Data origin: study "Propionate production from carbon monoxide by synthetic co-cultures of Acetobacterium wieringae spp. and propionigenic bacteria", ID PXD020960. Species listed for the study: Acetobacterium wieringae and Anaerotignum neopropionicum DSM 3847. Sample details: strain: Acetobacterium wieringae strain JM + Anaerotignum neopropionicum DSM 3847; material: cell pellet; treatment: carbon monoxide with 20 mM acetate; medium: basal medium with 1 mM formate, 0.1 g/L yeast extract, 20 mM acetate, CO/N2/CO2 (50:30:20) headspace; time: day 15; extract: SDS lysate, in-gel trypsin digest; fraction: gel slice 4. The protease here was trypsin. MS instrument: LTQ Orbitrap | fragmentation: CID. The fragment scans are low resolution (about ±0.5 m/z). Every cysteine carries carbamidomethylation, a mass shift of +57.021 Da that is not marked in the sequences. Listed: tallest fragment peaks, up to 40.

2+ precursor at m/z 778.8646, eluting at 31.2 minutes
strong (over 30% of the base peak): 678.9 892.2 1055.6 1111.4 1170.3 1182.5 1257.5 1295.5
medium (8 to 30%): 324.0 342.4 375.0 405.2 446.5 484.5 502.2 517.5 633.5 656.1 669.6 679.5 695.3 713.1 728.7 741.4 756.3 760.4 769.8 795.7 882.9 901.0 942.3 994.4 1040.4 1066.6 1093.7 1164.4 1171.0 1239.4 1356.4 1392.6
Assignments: y3 = 375.0, b5 = 502.2, y5 = 517.5, y12++ = 678.9, y7-NH3 = 760.4, p-H2O++ = 769.8, y8 = 892.2, b9 = 1040.4, y9 = 1055.6, b10 = 1111.4, b11-H2O = 1164.4, y10 = 1170.3, b11 = 1182.5, y11 = 1257.5, b12 = 1295.5, y12 = 1356.4, b13-H2O = 1392.6
Call: AEVSDYDM(+15.99)IAALDK (99%)
Calculated mass: 1555.7076 Da
Precursor error: +4.5 ppm
Share of listed intensity explained: 64%
Cleavages seen: 9 of 13
Protein match: Ribosome hibernation promoting factor (yvyD, A0A136WIR5)
Neutral mass: 1555.715 Da